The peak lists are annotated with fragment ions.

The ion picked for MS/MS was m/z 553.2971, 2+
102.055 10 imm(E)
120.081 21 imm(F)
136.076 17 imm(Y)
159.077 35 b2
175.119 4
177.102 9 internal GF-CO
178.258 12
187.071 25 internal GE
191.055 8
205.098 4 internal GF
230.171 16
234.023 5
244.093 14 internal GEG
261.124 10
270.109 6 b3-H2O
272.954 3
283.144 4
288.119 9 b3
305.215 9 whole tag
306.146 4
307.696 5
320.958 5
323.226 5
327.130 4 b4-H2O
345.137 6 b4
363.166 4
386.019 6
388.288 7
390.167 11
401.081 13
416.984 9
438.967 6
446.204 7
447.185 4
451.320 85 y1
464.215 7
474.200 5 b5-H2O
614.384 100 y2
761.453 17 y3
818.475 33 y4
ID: TGEGFYK[TMTpro], 98%
Modifications: a TMTpro tag on K7 | Monoisotopic mass: 1104.5776 Da | Share of listed intensity explained: 73% | Bonds covered: 5 of 6 | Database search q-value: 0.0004 | Source protein: Hydroxyacyl-coenzyme A dehydrogenase, mitochondrial (Hadh, Q61425) | Residues the ladder does not order: T1-G2

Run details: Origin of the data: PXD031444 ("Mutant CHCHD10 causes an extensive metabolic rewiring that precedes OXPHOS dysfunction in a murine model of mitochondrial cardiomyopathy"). Species of origin: Mus musculus. Recorded for this sample: material: heart. Digestion protease: trypsin. Spectra from Orbitrap Fusion Lumos, fragmentation method HCD.